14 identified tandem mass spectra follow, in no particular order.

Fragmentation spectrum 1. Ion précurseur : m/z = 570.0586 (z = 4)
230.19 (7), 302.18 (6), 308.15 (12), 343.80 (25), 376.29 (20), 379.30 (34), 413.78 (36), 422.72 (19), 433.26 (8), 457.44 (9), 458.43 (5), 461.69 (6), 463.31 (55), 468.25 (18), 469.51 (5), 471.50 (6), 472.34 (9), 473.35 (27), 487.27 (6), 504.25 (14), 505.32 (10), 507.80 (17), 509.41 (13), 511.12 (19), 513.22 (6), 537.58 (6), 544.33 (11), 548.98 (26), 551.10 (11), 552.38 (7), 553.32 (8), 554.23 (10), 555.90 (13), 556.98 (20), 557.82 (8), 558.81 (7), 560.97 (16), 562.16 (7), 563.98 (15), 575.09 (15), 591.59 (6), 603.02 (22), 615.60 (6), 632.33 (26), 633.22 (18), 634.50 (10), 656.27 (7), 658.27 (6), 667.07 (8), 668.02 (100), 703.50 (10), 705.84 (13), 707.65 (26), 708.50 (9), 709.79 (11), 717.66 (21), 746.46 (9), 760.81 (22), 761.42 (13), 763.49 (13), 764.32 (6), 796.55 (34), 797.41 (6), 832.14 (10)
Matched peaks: {"b3++": 308.15, "b4++": 343.80, "y1": 376.29, "b5++": 379.30, "b6++": 422.72, "y2": 433.26, "b2": 468.25, "b7++": 472.34, "b8++ or y11+++": 507.80, "y8++": 632.33, "y9++": 668.02, "y10++": 717.66, "y11++": 760.81, "y12++": 796.55, "y13++": 832.14}
Leading candidate: (tmt)-THFAASVADPERFWGK(tmt)
Estimated confidence: confident
Other contenders: none in contention

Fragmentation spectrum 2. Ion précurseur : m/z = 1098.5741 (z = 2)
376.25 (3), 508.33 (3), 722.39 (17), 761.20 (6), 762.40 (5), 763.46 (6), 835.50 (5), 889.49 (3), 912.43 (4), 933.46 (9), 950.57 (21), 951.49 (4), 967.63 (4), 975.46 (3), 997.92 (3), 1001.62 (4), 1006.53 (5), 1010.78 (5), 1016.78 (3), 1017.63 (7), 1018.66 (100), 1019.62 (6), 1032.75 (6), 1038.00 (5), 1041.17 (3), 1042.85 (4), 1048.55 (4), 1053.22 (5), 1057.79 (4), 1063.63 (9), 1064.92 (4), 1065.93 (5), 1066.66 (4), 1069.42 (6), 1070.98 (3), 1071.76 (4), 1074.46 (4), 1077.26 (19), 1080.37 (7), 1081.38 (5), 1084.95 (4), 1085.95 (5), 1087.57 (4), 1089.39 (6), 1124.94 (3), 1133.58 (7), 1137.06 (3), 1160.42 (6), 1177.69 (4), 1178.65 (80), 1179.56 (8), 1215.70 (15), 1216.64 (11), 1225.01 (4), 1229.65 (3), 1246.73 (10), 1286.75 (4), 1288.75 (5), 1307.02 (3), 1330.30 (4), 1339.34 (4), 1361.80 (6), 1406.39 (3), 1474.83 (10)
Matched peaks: {"y1": 376.25, "b2": 508.33, "b4": 722.39, "b5": 835.50, "b6-NH3": 933.46, "b6": 950.57, "b6 isotope": 951.49, "y7-NH3": 1001.62, "y7": 1018.66, "y7 isotope": 1019.62, "b7": 1063.63, "y8": 1133.58, "b8": 1178.65, "b8 isotope": 1179.56, "y9-NH3": 1229.65, "y9": 1246.73, "y10": 1361.80, "y11": 1474.83}
Leading candidate: (tmt)-FMVDIDLDPGC(cam)TLNK(tmt)
Estimated confidence: confident
Other contenders: none in contention

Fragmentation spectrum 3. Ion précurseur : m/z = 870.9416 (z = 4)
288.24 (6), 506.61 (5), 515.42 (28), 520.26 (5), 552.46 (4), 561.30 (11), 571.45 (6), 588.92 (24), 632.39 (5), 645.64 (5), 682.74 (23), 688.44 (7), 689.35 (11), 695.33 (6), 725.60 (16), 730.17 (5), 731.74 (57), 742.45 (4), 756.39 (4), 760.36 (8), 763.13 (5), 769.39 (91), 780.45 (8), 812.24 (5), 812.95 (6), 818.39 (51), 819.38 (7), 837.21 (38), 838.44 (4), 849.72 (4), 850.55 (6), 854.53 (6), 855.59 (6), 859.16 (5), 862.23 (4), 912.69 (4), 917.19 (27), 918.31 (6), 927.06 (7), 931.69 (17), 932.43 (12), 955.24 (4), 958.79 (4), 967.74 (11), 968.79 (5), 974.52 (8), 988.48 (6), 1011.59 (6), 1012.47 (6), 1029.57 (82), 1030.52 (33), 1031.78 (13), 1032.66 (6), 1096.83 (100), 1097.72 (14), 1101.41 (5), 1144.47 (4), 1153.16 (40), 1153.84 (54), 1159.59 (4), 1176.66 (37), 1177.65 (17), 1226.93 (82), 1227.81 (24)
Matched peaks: {"y2": 288.24, "y10++": 515.42, "y5": 561.30, "y11++": 588.92, "y6": 632.39, "y7": 689.35, "b10++": 780.45, "y8": 818.39, "y8 isotope": 819.38, "b11++": 837.21, "b12++": 917.19, "y9": 932.43, "b13++": 967.74, "y10": 1029.57, "y10 isotope": 1030.52, "b14++": 1031.78, "b15++": 1096.83, "b16++": 1153.16, "y11-NH3": 1159.59, "y11": 1176.66, "y11 isotope": 1177.65, "b17++": 1226.93}
Leading candidate: (tmt)-DLLNK(tmt)VDSDTLC(cam)TEEIFPNEGAGTDLR
Estimated confidence: confident
Other contenders: none in contention

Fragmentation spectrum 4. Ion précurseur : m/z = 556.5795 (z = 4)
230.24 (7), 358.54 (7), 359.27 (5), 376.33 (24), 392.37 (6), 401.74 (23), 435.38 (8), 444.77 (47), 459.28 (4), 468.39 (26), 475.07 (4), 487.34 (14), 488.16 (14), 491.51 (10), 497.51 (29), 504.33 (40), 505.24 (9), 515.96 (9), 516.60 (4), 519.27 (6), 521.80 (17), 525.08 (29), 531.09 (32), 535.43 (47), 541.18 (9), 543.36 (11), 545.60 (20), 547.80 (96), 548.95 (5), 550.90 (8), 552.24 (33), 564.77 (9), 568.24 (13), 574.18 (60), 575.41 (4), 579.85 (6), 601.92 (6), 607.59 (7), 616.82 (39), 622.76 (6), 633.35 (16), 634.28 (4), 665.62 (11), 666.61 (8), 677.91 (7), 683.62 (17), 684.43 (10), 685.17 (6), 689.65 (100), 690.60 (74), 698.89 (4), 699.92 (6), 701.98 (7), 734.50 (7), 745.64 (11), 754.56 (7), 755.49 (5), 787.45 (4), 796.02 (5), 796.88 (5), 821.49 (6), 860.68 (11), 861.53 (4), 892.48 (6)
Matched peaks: {"y1": 376.33, "b5+++": 444.77, "b6+++": 468.39, "y2-NH3": 487.34, "b7+++ or y9-H2O+++": 497.51, "y2": 504.33, "y2 isotope": 505.24, "b8+++": 531.09, "p-H2O++++": 552.24, "b9+++": 574.18, "b4++": 601.92, "b10+++": 616.82, "y3": 633.35, "y3 isotope": 634.28, "b6++": 701.98, "y4": 734.50, "b7++ or y9-H2O++": 745.64, "y9++": 754.56, "b8++": 796.02, "y5": 821.49, "b9++": 860.68, "y6": 892.48}
Leading candidate: (tmt)-K(tmt)EK(tmt)EEASTEQK(tmt)
Estimated confidence: confident
Other contenders: none in contention

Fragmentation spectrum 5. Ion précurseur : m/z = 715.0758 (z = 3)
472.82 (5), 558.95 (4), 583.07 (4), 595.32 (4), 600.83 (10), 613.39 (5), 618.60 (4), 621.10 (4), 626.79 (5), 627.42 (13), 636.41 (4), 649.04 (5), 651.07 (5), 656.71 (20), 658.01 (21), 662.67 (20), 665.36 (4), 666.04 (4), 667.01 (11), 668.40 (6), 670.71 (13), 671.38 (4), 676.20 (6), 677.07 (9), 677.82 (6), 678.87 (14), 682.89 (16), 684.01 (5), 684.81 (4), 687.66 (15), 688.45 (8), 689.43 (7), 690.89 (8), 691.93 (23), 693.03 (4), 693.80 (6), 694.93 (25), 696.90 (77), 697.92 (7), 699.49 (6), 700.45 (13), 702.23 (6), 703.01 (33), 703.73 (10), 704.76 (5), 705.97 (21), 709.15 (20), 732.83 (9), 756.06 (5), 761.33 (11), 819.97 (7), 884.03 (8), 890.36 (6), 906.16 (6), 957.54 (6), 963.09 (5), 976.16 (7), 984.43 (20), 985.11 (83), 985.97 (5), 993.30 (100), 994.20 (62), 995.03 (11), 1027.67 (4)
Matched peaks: {"b5++": 627.42, "b6-H2O++": 682.89, "b6++": 691.93, "p-H2O+++": 709.15, "b7++": 756.06, "y6": 761.33, "b9++": 884.03, "y7": 890.36, "b11++": 985.11}
Leading candidate: (tmt)-K(tmt)K(tmt)ATHEQQQSDR
Estimated confidence: confident
Other contenders: none in contention

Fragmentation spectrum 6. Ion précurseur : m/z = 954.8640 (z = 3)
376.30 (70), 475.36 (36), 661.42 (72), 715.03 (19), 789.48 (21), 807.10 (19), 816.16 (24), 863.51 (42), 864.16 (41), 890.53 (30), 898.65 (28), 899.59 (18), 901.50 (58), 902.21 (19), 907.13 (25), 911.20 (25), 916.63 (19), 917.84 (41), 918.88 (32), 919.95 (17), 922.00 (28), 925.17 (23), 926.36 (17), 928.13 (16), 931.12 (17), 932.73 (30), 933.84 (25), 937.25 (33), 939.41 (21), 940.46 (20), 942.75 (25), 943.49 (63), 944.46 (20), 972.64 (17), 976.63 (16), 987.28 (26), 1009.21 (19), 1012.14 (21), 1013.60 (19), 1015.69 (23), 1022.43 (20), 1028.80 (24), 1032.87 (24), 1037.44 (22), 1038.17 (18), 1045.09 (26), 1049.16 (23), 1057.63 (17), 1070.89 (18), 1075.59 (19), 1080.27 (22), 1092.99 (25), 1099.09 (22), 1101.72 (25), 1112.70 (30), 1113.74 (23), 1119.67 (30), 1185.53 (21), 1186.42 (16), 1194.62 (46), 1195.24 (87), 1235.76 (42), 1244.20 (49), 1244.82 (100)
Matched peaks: {"y1": 376.30, "y2": 475.36, "y3": 661.42, "b11++": 715.03, "y4": 789.48, "b13-H2O++": 807.10, "b13++": 816.16, "b14-H2O++": 863.51, "y5": 890.53, "b6": 898.65, "b6 isotope": 899.59, "b15-H2O++": 907.13, "b16-H2O++": 942.75, "b17++": 987.28, "b7": 1013.60, "b18-H2O++": 1028.80, "b19++ or y8-H2O": 1101.72, "b8": 1112.70, "b8 isotope": 1113.74, "y8": 1119.67, "b20++": 1194.62, "b21++": 1244.20}
Leading candidate: (tmt)-LETVILDVTNTDSISAATQWVK(tmt)
Estimated confidence: fairly confident
Other contenders: none in contention

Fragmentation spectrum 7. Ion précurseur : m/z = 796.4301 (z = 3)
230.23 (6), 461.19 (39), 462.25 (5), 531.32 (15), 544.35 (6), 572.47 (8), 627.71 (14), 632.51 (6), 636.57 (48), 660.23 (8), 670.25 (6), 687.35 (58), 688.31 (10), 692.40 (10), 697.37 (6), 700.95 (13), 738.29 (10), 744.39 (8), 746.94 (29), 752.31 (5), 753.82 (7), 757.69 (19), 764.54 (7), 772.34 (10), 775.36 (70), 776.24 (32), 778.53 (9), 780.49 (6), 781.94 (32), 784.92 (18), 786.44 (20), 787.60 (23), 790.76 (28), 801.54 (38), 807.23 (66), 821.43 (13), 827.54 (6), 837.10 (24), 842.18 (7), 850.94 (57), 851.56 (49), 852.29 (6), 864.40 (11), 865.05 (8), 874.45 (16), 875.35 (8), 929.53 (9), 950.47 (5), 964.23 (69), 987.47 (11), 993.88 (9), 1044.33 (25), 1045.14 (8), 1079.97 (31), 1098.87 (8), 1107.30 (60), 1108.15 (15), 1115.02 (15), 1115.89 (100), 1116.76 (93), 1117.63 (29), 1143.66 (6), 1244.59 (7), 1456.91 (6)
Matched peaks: {"y4": 461.19, "y4 isotope": 462.25, "b3": 531.32, "y8++": 572.47, "y9++": 636.57, "b4": 660.23, "y6-NH3": 670.25, "y6": 687.35, "y6 isotope": 688.31, "y10++": 700.95, "y11++": 757.69, "b5": 775.36, "b5 isotope": 776.24, "y7": 786.44, "p-H2O+++": 790.76, "b10++": 801.54, "y12++": 807.23, "b11-H2O++": 842.18, "b11++": 850.94, "y13++": 864.40, "b6": 874.45, "b6 isotope": 875.35, "b13++": 964.23, "b7": 987.47, "y15++": 993.88, "y16++": 1044.33, "b16++": 1107.30, "y8": 1143.66, "b9": 1244.59}
Leading candidate: (tmt)-ATEEDVLEQK(tmt)VPEATNR
Estimated confidence: confident
Other contenders: none in contention

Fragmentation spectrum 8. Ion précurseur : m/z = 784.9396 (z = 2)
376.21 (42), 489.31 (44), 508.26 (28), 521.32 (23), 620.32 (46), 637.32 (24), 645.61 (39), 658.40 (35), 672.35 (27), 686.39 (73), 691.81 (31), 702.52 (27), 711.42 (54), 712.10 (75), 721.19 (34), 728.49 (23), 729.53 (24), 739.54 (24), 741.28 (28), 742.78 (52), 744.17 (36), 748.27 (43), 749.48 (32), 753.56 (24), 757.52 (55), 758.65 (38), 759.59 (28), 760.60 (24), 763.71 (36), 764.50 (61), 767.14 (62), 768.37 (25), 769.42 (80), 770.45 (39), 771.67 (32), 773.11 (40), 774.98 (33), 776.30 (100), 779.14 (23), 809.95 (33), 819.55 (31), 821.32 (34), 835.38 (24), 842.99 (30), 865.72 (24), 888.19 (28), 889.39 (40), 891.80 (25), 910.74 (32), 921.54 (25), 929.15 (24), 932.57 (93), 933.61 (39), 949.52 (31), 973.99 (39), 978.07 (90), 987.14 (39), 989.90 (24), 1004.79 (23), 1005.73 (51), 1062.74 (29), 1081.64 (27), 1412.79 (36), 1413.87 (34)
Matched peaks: {"y1": 376.21, "y2": 489.31, "b2": 508.26, "y3": 620.32, "b3": 637.32, "y4": 748.27, "y5": 819.55, "b5": 821.32, "y6": 932.57, "y6 isotope": 933.61, "b6": 949.52}
Leading candidate: (tmt)-YDELAQMLK(tmt)
Estimated confidence: confident
Other contenders: none in contention

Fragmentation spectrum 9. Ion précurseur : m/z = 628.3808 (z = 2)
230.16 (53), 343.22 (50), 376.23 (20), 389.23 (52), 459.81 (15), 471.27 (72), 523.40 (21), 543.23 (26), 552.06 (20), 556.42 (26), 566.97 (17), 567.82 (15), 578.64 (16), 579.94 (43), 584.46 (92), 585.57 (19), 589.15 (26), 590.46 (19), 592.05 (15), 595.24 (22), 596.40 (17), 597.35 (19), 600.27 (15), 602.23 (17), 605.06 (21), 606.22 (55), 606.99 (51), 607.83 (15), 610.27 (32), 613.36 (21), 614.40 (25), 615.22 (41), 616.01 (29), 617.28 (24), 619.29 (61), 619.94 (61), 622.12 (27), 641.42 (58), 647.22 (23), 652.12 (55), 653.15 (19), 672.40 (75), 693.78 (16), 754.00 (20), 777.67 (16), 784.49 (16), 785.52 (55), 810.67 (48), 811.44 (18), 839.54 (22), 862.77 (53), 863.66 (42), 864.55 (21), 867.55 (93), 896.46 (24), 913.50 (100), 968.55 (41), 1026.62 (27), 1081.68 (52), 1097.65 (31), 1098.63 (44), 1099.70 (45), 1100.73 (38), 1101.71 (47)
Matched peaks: {"b1": 343.22, "y3": 389.23, "b2": 471.27, "a3": 556.42, "b3": 584.46, "b3 isotope": 585.57, "y5-H2O": 597.35, "y5": 615.22, "p-H2O++": 619.29, "b4": 641.42, "y6": 672.40, "y7": 785.52, "a6": 839.54, "b6": 867.55, "y8-NH3": 896.46, "y8": 913.50, "b7": 968.55, "b8": 1081.68}
Leading candidate: (tmt)-LQLGPETLR
Estimated confidence: confident
Other contenders: none in contention

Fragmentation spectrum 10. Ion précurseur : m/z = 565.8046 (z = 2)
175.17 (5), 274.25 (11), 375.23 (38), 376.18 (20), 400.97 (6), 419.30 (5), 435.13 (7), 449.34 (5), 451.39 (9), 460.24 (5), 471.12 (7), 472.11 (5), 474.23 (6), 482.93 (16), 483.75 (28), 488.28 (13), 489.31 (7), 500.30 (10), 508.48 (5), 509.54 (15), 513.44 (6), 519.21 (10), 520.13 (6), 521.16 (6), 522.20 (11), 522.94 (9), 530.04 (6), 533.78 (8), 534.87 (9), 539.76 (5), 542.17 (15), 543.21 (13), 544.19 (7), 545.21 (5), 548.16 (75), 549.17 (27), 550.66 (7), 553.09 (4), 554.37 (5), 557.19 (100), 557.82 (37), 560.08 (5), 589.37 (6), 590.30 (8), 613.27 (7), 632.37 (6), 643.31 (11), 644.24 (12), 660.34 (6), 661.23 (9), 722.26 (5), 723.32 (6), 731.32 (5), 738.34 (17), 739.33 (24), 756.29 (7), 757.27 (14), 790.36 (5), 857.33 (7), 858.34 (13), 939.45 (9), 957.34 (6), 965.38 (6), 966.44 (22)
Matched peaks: {"y1": 175.17, "y2": 274.25, "y3": 375.23, "b4": 471.12, "y4": 488.28, "y9-H2O++": 500.30, "y9++": 509.54, "b5": 542.17, "p-H2O++": 557.19, "y5": 589.37, "b6": 643.31, "y6": 660.34, "b7-H2O": 738.34, "b7": 756.29, "b8": 857.33}
Leading candidate: (ac)-AVEEATITVR
Estimated confidence: confident
Other contenders: none in contention

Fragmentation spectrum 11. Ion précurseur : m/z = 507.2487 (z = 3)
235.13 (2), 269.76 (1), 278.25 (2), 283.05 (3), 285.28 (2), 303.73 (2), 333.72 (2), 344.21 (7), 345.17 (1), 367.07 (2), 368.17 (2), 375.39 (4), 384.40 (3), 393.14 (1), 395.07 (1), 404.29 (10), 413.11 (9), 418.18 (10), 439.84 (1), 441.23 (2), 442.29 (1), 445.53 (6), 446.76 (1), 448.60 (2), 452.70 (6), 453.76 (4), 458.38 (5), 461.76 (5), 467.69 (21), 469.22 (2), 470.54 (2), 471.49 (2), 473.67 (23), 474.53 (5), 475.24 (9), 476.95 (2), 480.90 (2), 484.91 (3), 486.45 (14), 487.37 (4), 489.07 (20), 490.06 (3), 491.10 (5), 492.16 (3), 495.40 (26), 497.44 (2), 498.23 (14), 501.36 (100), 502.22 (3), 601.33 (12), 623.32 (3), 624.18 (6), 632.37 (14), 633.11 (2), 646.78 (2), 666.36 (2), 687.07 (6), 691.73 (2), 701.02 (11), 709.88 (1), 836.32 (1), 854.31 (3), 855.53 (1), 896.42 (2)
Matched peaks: {"b1": 344.21, "b5++": 384.40, "a2": 413.11, "b2": 441.23, "b10+++": 467.69, "y4-H2O": 469.22, "p-H2O+++": 501.36, "y5": 624.18, "b9++": 632.37, "b10++": 701.02, "y7": 854.31}
Leading candidate: (tmt)-NPPQTEHTEHT
Estimated confidence: confident
Other contenders: none in contention

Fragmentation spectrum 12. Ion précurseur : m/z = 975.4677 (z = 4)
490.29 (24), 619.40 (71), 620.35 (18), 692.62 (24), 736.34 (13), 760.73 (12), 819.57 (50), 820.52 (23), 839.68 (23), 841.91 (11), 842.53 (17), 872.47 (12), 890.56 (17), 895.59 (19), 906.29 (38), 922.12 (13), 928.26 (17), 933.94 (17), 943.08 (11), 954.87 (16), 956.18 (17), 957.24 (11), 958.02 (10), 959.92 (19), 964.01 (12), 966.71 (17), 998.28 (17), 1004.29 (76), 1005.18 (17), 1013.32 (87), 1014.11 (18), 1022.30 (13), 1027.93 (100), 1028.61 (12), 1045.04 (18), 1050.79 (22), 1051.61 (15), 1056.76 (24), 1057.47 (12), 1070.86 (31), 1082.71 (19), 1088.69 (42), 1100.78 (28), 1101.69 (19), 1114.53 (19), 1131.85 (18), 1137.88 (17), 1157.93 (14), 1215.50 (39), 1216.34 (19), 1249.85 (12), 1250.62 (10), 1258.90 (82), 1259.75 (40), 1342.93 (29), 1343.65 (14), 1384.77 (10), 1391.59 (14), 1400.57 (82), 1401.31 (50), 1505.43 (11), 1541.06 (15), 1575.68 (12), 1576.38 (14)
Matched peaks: {"y2": 490.29, "y3": 619.40, "y3 isotope": 620.35, "y11++": 692.62, "b12++": 760.73, "y5": 819.57, "y5 isotope": 820.52, "b13++": 841.91, "y6-H2O": 872.47, "y6": 890.56, "b14++": 906.29, "b16-H2O++": 1004.29, "b16++": 1013.32, "y18++": 1045.04, "b17++": 1070.86, "y8-H2O": 1082.71, "y8": 1100.78, "y8 isotope": 1101.69, "b19++": 1157.93, "y9 or b20++": 1215.50, "b21++": 1258.90, "b23++": 1342.93, "b10-H2O": 1343.65, "b24++": 1400.57, "b26++": 1505.43, "b27++": 1541.06}
Leading candidate: (tmt)-SDFFGPSQEHSAYQTIDSSDSPADPLASLENK(tmt)
Estimated confidence: fairly confident
Other contenders: none in contention

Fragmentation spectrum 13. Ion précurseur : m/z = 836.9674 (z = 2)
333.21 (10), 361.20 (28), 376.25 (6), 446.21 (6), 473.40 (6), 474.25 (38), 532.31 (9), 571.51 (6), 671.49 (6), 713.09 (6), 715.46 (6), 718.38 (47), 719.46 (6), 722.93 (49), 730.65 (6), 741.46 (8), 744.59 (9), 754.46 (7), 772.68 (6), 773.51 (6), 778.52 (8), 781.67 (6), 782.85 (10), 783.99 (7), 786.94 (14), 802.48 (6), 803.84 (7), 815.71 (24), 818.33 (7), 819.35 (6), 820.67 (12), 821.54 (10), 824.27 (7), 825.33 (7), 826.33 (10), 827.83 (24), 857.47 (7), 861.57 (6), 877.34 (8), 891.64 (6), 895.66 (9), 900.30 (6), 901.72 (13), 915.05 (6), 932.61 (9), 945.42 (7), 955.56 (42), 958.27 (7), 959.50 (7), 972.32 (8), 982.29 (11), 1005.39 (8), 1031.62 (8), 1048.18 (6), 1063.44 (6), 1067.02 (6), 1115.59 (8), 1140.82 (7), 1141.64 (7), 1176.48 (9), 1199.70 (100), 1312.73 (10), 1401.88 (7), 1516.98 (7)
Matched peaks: {"a1": 333.21, "b1": 361.20, "a2": 446.21, "b2": 474.25, "y4": 532.31, "y6": 718.38, "y6 isotope": 719.46, "b5": 741.46, "p-H2O++": 827.83, "y8": 932.61, "b7": 955.56, "y9": 1031.62, "b9": 1141.64, "y11": 1199.70, "y12": 1312.73, "b11": 1401.88}
Leading candidate: (tmt)-MIPAVVDGEFLPR
Estimated confidence: confident
Other contenders: none in contention

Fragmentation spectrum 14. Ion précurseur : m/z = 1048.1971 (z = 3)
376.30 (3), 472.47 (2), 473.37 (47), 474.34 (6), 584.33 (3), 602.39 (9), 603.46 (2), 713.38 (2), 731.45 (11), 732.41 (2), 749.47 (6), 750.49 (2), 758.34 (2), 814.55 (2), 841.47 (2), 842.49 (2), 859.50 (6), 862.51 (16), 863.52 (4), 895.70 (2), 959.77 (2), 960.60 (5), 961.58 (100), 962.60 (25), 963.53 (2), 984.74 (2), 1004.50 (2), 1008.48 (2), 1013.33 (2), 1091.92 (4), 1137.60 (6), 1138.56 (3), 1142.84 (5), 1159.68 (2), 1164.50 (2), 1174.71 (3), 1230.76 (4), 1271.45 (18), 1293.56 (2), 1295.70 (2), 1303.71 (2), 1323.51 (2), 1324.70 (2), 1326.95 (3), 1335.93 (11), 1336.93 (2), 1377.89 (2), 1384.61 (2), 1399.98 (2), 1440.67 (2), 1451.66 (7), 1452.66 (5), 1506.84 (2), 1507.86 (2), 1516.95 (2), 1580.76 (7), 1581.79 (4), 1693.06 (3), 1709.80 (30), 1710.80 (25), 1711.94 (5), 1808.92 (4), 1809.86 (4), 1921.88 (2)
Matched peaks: {"y1": 376.30, "y2": 473.37, "y2 isotope": 474.34, "y3-H2O": 584.33, "y3": 602.39, "y3 isotope": 603.46, "y4-H2O": 713.38, "y4": 731.45, "y4 isotope": 732.41, "b5": 749.47, "b5 isotope": 750.49, "y5-H2O": 841.47, "y5-H2O isotope": 842.49, "y5": 859.50, "b6": 862.51, "b6 isotope": 863.52, "b7": 961.58, "b7 isotope": 962.60, "b17++": 1142.84, "b9": 1159.68, "y7": 1174.71, "b10": 1230.76, "b19++": 1271.45, "y8": 1303.71, "b20++": 1335.93, "b11": 1377.89, "b12": 1506.84, "b12 isotope": 1507.86, "b13": 1693.06}
Leading candidate: (tmt)-STMTVLVPTAFEWFEEWQEEPK(tmt)
Estimated confidence: confident
Other contenders: none in contention

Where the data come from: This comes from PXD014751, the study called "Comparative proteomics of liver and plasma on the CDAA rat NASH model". The sample was sourced from Rattus norvegicus. Conditions of this sample: strain: Han Wistar (RjHan:WI); time: 12 weeks on diet; diet: CDAA and CSAA animals mixed in one TMT plex. Digestion: trypsin. Data were collected with CID fragmentation on Orbitrap Fusion Lumos. Fragment m/z values are accurate only to about 0.5.